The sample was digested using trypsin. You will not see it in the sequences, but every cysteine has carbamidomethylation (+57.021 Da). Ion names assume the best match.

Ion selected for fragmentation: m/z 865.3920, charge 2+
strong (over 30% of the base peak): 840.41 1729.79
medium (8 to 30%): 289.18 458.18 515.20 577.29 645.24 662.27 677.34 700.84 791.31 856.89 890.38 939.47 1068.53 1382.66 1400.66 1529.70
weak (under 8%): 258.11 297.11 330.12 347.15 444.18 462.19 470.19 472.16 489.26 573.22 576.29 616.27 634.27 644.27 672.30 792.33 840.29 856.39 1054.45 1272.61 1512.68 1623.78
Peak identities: 289.18 (y3), 489.26 (y5), 576.29 (y6), 677.34 (y7), 840.41 (y8), 939.47 (y9), 1068.53 (y10), 1272.61 (y12), 1400.66 (y13), 700.84 (y13(2+)), 1529.70 (y14), 330.12 (b3), 458.18 (b4), 515.20 (b5), 662.27 (b6), 791.31 (b7), 890.38 (b8), 1382.66 (y13-H2O), 1512.68 (y14-NH3), 644.27 (b6-H2O), 645.24 (b6-NH3), 634.27 (a6), 856.39 (parent-H2O(2+)), 856.89 (parent-NH3(2+)), 258.11 (internal EQ)
Assignment: AEEQGFEVYTSAEAAK (prob. 99%)
Mods: none | Precursor error: -8.6 ppm | Matched intensity: 67% | Bond coverage: 11 of 15 | Precursor neutral mass: 1728.769 Da